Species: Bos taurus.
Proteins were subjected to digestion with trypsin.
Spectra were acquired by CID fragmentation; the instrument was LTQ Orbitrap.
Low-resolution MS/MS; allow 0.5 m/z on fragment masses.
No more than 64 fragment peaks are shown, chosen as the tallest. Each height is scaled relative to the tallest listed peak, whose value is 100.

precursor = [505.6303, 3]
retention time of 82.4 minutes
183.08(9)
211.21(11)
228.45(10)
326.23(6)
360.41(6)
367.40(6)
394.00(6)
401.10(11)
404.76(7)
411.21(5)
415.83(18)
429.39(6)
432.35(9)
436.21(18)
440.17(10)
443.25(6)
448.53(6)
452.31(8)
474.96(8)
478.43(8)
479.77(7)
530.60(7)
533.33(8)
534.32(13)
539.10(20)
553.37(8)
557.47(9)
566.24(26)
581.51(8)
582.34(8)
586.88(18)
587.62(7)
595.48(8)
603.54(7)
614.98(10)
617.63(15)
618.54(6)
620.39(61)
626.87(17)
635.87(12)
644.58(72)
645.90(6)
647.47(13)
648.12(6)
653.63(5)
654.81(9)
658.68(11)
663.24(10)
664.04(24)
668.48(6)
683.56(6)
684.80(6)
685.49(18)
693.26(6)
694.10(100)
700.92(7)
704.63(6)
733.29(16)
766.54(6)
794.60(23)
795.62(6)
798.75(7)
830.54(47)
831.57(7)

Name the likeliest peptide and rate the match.
KVDLTKPLIATC(+57.02)R
Confidence in the match: secure
Close rivals: none close

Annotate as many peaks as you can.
[(211.21, "b2-NH3"), (326.23, "b3-NH3"), (367.40, "y6^2"), (415.83, "y7^2"), (436.21, "y3"), (448.53, "b8^2"), (479.77, "y8^2"), (530.60, "y9^2"), (557.47, "b5"), (586.88, "y10^2"), (620.39, "y5"), (644.58, "y11^2"), (668.48, "b6-NH3"), (685.49, "b6"), (694.10, "y12^2"), (830.54, "y7"), (831.57, "y7 iso1")]

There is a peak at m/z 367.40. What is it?
At m/z 367.40: y6^2, corresponding to the last 6 residues (LIATCR), charge 2+.

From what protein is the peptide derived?
Thiosulfate sulfurtransferase (TST, P00586), residues 237 to 249.

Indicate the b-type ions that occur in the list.
b5, b6 and b8.